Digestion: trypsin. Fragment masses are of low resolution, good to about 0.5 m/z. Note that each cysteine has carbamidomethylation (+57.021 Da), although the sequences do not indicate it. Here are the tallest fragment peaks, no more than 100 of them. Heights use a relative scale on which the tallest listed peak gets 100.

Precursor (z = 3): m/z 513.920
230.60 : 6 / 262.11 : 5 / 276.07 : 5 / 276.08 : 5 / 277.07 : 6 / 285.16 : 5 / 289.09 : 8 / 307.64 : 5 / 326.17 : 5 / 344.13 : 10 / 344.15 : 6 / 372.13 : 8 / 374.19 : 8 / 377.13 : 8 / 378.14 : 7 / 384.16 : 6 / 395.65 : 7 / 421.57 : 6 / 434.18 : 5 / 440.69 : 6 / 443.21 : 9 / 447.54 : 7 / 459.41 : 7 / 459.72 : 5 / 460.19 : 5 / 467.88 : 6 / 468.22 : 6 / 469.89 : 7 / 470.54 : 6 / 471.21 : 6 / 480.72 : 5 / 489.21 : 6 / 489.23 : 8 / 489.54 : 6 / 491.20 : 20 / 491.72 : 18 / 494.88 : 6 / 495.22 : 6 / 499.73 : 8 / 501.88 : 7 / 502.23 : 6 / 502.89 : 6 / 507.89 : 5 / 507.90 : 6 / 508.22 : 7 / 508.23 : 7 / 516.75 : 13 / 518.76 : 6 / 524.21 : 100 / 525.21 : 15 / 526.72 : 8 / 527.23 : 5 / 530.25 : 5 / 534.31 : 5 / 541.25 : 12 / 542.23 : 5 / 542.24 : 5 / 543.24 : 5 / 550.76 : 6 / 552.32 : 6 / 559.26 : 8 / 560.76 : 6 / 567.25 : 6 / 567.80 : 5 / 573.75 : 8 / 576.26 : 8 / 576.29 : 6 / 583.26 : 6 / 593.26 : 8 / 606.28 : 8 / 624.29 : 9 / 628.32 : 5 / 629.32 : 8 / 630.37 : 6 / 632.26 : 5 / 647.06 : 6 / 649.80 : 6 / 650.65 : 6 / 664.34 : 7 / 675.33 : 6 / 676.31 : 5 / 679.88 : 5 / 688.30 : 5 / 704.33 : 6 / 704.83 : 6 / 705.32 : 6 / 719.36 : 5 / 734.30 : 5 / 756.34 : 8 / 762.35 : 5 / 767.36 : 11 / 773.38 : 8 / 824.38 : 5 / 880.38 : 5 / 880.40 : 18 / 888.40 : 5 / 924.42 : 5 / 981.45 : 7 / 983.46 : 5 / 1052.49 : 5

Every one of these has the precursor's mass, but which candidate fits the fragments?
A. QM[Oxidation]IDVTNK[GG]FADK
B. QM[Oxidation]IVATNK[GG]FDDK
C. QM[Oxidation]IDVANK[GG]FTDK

Answer: B

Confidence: 0.99
Labelled peaks:
y4	524.21
y7++	491.20
y6	880.40
y4 M+1	525.21
b5-H2O	541.25
y10-NH3++ or y10-H2O++	624.29
y8++	526.72
y3	377.13
b8-H2O++	499.73
b5	559.26
y7	981.45
b2	276.08
y8	1052.49
y2	262.11